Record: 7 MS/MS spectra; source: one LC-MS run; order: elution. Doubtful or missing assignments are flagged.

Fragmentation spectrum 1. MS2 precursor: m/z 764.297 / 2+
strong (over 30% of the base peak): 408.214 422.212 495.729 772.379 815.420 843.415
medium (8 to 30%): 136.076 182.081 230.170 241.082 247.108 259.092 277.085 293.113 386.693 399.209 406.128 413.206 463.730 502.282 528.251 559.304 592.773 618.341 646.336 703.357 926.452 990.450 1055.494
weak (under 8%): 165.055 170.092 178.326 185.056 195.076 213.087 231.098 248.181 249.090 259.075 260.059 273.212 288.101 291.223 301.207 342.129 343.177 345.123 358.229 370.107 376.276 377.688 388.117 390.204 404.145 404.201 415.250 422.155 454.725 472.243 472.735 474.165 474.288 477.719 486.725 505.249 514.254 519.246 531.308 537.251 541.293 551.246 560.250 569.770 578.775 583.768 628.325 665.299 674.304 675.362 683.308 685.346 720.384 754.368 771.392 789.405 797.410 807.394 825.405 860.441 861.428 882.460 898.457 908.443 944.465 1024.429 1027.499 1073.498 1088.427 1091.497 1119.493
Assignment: [+229.1629]-AGGSGSGS[+79.9663]AM[+15.9949]EEY
Match confidence: 99%
Next best: none in contention
Intensity explained: 36%; Protein: Seminal vesicle secretory protein 5 (Svs5, P30933); Protein positions: 44-56; Cleavage: one end was not made by the enzyme
Ions assigned:
ion	m/z
Imm-Y	136.076
y1	182.081
tag ion	230.170
a1	273.212
y2-H2O	293.113
b1	301.207
b2	358.229
int(M[+15.9949]EE-H2O)	388.117
int(M[+15.9949]EE)	406.128
b3	415.250
y3-H2O	422.155
a4	474.288
b4	502.282
a5	531.308
b5-H2O	541.293
b5	559.304
a6	618.341
b6-H2O	628.325
b6	646.336
a7	675.362
b7-H2O	685.346
b7	703.357
b8-H3PO4	772.379
b9-H3PO4	843.415
b10-H3PO4	990.450
b10-CH4SO	1024.429
b10	1088.427
b11-H3PO4	1119.493

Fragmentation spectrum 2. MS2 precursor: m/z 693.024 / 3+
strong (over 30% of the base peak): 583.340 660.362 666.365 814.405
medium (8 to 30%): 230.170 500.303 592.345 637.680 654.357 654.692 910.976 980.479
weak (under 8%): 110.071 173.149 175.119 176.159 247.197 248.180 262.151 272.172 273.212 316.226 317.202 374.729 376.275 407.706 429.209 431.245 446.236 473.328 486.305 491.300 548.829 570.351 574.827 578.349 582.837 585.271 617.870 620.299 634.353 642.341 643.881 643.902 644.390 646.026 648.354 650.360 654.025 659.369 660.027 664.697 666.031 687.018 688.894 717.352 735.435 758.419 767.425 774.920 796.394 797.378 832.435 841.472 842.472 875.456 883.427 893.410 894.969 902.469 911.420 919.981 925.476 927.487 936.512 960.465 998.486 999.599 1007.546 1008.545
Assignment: [+229.1629]-SNPNK[+229.1629]PS[+79.9663]PPSSPSSR
Match confidence: 99%
Next best: none in contention
Intensity explained: 60%; Protein: Myomesin-1 (Myom1, Q62234); Protein positions: 857-871; Cleavage: one end was not made by the enzyme
Ions assigned:
ion	m/z
y1	175.119
tag ion	230.170
y2	262.151
b1	317.202
y8^2	407.706
y4-NH3	429.209
b2	431.245
y4	446.236
b5-H2O^2	491.300
b5^2	500.303
b6^2	548.829
b7-H3PO4^2	583.340
y6	620.299
b4	642.341
p-H3PO4^3	660.362
p-H2O^3	687.018
y7	717.352
b11-H3PO4^2	767.425
y13-H3PO4^2	774.920
y8-H2O	796.394
y8-NH3	797.378
y8	814.405
y9-H3PO4	883.427
y10-H3PO4	980.479
b5	999.599

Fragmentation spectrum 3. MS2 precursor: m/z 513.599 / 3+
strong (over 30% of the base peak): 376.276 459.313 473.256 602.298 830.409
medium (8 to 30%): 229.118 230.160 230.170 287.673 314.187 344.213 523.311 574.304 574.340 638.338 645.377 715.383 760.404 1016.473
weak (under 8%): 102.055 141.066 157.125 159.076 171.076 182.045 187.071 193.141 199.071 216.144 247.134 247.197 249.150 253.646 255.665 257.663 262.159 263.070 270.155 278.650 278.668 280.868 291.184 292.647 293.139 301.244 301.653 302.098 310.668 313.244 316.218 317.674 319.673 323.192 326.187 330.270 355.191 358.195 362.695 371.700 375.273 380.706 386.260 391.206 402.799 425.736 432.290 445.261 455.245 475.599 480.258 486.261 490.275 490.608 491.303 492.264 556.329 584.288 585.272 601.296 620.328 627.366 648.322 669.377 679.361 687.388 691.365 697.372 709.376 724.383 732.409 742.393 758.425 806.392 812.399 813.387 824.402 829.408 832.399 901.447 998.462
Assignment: [+229.1629]-NEELDAMMK[+229.1629]
Match confidence: 90%
Next best: none in contention
Intensity explained: 53%
Ions assigned:
ion	m/z
Imm-E	102.055
int(DA-CO)	159.076
int(DA)	187.071
int(LD)	229.118
tag ion	230.170
a1	316.218
b1	344.213
y1	376.276
a2	445.261
b2-H2O	455.245
b2	473.256
a3	574.304
b3-H2O	584.288
b3-NH3	585.272
b3	602.298
a4	687.388
b4-H2O	697.372
b4	715.383
b5-H2O	812.399
b5-NH3	813.387
b5	830.409
b6	901.447

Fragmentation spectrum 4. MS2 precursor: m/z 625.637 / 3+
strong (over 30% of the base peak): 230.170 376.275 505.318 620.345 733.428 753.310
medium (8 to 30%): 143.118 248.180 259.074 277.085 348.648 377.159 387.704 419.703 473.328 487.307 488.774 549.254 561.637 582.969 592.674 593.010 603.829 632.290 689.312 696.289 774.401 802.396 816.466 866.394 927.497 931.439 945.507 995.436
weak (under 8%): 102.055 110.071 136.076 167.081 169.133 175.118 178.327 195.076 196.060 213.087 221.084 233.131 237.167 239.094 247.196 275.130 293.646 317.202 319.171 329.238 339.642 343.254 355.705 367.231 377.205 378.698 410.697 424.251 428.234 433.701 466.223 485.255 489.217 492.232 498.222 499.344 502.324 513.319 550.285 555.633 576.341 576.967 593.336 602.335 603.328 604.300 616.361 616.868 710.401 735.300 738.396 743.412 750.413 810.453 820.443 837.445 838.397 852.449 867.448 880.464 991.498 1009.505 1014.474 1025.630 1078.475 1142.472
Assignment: [+229.1629]-M[+31.9898]DGMGIEM[+15.9949]IDEK[+229.1629]
Match confidence: 65%
Next best: [+229.1629]-MDGM[+31.9898]GIEM[+15.9949]IDEK[+229.1629], probability 20%
Protein: Laminin subunit alpha-2 (Lama2, Q60675); Protein positions: 2981-2992
Ions assigned, assuming the first:
ion	m/z
Imm-E	102.055
tag ion	230.170
y1	376.275
y2-H2O	487.307
y2	505.318
y3-H2O	602.335
p-CH4SO^3	604.300
y3	620.345
b4	696.289
y4	733.428
b5-H2O	735.300
b5	753.310
y5-CH4SO	816.466
a6	838.397
b6	866.394
y5	880.464
y6-CH4SO	945.507
y6-H2O	991.498
b7	995.436
y6	1009.505
b8-CH4SO	1078.475
b8	1142.472

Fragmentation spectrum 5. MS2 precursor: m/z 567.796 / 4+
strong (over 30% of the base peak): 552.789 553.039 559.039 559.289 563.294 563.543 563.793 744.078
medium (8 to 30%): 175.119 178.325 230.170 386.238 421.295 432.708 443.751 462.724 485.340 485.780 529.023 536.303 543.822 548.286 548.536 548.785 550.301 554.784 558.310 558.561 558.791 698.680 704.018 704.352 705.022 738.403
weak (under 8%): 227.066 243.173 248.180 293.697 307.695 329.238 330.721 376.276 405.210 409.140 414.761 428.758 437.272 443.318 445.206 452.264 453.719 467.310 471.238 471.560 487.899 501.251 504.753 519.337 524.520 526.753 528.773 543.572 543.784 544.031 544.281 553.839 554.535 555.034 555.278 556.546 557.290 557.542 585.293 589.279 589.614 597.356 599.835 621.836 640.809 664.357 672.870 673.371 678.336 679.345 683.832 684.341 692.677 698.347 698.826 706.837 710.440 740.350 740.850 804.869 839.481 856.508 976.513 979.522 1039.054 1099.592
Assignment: [+229.1629]-VRELENEVENEQK[+229.1629]R with a calcium ion in place of two protons (+37.947 Da); the site is not settled
Match confidence: 90%
Next best: none in contention
Protein: Myosin-4 (Myh4, Q5SX39); Protein positions: 1823-1836
Ions assigned:
ion	m/z
y1	175.119
tag ion	230.170
b2^2	243.173
b3^2	307.695
b1	329.238
y3^2	330.721
y4-H2O^2	386.238
b5^2	428.758
y5-NH3^2	443.751
y5^2	452.264
y9^3	471.560
b2	485.340
b6^2	485.780
y6-H2O^2	526.753
b7^2	550.301
p-H2O^4	563.294
p-NH3^4	563.543
p-NH3^4 13C	563.793
y7^2	585.293
b3-NH3	597.356
b8^2	599.835
y8-H2O^2	640.809
y9^2	706.837
b4-NH3	710.440
b10^2	740.350
b10^2 13C	740.850
b11^2	804.869
b5-NH3	839.481
b5	856.508
b7	1099.592

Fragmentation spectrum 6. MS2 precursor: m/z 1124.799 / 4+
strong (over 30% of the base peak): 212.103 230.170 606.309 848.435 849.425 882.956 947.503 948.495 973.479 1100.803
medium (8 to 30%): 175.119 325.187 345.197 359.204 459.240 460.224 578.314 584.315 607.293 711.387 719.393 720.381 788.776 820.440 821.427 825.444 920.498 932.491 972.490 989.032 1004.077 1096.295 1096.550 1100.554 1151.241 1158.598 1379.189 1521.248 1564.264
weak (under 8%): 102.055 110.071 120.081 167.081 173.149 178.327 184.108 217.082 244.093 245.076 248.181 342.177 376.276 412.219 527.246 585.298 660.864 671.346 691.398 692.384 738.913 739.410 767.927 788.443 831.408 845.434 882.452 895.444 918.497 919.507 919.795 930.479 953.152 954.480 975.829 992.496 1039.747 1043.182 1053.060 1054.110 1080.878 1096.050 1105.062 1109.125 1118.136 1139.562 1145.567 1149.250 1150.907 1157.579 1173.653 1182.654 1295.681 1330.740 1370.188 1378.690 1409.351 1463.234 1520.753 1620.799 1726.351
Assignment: [+229.1629]-DNFLEVPNLS[+79.9663]DSVC[+45.9877]EDEEVK[+229.1629]ATFK[+229.1629]PGFSPQPSR via the M+1 peak
Match confidence: 45%
Next best: [+229.1629]-DNFLEVPNLSDS[+79.9663]VC[+45.9877]EDEEVK[+229.1629]ATFK[+229.1629]PGFSPQPSR via the M+1 peak, probability 30%; [+229.1629]-DNFLEVPNLS[+79.9663]DSVC[+45.9877]EDEEVK[+229.1629]ATFK[+229.1629]PGFSPQ[+0.9840]PSR, probability 15%; [+229.1629]-DNFLEVPNLSDSVC[+45.9877]EDEEVK[+229.1629]AT[+79.9663]FK[+229.1629]PGFSPQPSR via the M+1 peak, probability 5%
Protein: Protein phosphatase 1 regulatory subunit 3A (Ppp1r3a, Q99MR9); Protein positions: 13-45
Ions assigned, assuming the first:
ion	m/z
Imm-E	102.055
Imm-F	120.081
y1	175.119
tag ion	230.170
int(PNL)	325.187
y3-NH3	342.177
b1	345.197
y3	359.204
b2	459.240
a3	578.314
y5	584.315
b3	606.309
y6	671.346
a4	691.398
b4	719.393
y11^2	738.913
y11^2 13C	739.410
y17^3	788.443
y17^3 13C	788.776
a5	820.440
b5-NH3	831.408
b5	848.435
a6	919.507
b6-NH3	930.479
b6	947.503
y9-H2O	954.480
y9	972.490
y16-NH3^2	1109.125
b8	1158.598
y17-NH3^2	1173.653
y19-NH3^2	1295.681
y20-NH3^2	1370.188
y20^2	1378.690
y20^2 13C	1379.189
y22-NH3^2	1463.234
y23-NH3^2	1520.753
y23-NH3^2 13C	1521.248

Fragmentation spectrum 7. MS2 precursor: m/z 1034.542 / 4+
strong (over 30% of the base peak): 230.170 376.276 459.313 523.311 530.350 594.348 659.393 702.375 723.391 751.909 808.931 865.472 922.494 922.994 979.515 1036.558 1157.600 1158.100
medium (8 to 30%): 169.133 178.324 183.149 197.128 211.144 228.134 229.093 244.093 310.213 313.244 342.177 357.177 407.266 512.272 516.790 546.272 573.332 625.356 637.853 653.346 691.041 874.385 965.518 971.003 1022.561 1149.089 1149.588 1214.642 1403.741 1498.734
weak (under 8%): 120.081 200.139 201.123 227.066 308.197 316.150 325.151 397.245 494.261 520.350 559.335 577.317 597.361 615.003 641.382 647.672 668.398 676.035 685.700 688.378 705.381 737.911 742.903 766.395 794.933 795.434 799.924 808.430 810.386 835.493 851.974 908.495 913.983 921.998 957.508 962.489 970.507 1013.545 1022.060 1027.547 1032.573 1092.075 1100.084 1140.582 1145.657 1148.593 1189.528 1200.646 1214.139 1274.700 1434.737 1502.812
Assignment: [+229.1629]-SNDK[+229.1629]ELEEVNLNNIQDIPIPVLSDLC[+47.9847]EAM[+15.9949]K[+229.1629]
Match confidence: 90%
Next best: none in contention
Intensity explained: 85%; Protein: Tropomodulin-4 (Tmod4, Q9JLH8); Protein positions: 192-221
Ions assigned:
ion	m/z
int(PV-CO)	169.133
int(IP-CO)	183.149
int(PV)	197.128
int(NL-CO)	200.139
int(LS)	201.123
int(IP)	211.144
int(NL)	228.134
int(NN)	229.093
tag ion	230.170
int(QD)	244.093
int(PIP)	308.197
int(IPV)	310.213
int(LSD)	316.150
int(NLN)	342.177
int(IQD)	357.177
y1	376.276
int(PVLS)	397.245
int(PIPV)	407.266
y2-CH4SO	459.313
int(PVLSD)	512.272
b5^2	516.790
int(PIPVL)	520.350
y2	523.311
y3-CH4SO	530.350
b3	546.272
b6^2	573.332
y3-NH3	577.317
y3	594.348
int(PVLSDL)	625.356
b7^2	637.853
y4-CH4SO	659.393
b8^2	702.375
y4-H2O	705.381
y4	723.391
b9-H2O^2	742.903
b9^2	751.909
b10-H2O^2	799.924
b10^2	808.931
y5-CH4SO	810.386
b11^2	865.472
y5	874.385
b12-NH3^2	913.983
b12^2	922.494
b12^2 13C	922.994
b13-H2O^2	970.507
b13-NH3^2	971.003
b13^2	979.515
b14-NH3^2	1027.547
b5	1032.573
b15^2	1100.084
b6	1145.657
b16-H2O^2	1148.593
b16-NH3^2	1149.089
b16-NH3^2 13C	1149.588
b16^2	1157.600
b16^2 13C	1158.100
y8	1189.528
b17^2	1214.139
b17^2 13C	1214.642
b7	1274.700
b8	1403.741
y11-CH4SO	1434.737
y11	1498.734
b9	1502.812

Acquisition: Sample origin: Mus musculus. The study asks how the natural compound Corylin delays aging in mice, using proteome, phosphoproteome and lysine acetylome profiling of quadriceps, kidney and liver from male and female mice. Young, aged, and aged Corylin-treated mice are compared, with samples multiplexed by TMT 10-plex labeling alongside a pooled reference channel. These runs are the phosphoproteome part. Experimental condition: strain: C57BL/6J; material: quadriceps muscle; extract: TiO2 phosphopeptide enrichment (acetyl-lysine flow-through); sex: male; mixed groups: young, aged, aged + Corylin, pooled reference. Digest: trypsin. The experiment used Orbitrap Fusion Lumos as its mass spectrometer.